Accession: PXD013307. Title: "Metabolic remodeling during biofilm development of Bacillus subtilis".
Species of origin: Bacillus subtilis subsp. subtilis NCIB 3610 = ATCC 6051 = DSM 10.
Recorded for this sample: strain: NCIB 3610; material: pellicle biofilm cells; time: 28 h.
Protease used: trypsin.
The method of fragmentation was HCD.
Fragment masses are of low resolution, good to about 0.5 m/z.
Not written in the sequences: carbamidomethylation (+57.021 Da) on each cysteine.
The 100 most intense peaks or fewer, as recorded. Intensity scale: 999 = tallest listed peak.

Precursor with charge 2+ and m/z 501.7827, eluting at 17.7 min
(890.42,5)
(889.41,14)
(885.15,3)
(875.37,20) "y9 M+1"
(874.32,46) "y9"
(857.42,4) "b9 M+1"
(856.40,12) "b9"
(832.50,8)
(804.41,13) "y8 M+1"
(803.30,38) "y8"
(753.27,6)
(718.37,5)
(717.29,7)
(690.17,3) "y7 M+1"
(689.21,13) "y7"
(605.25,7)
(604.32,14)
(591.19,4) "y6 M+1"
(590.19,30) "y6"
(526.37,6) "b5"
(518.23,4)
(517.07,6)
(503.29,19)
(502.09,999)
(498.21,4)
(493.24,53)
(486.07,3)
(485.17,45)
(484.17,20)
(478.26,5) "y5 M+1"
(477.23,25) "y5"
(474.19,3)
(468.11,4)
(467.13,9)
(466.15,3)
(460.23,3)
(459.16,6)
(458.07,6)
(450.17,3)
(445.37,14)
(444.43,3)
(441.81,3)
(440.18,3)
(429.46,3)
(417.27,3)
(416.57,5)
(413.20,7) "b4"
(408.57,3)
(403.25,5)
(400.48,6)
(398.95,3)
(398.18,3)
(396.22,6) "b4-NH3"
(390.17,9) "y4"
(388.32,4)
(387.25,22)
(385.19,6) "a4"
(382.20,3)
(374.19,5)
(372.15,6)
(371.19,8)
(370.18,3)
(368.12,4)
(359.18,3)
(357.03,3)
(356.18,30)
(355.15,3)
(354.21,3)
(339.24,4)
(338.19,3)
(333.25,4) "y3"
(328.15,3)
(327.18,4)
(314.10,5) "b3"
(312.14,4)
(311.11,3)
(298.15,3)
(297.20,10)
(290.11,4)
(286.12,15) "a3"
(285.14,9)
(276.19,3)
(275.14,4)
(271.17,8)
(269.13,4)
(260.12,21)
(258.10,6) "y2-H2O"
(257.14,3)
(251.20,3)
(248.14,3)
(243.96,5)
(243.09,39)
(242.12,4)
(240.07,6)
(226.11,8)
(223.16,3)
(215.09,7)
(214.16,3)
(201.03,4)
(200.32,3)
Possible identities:
#1 KANVLSGGEK, probability 0.99
Mods: none; Monoisotopic mass: 1001.5506 Da; From protein: Uncharacterized ABC transporter ATP-binding protein YkpA (ykpA, O31716); Order taken from the database: G8-E9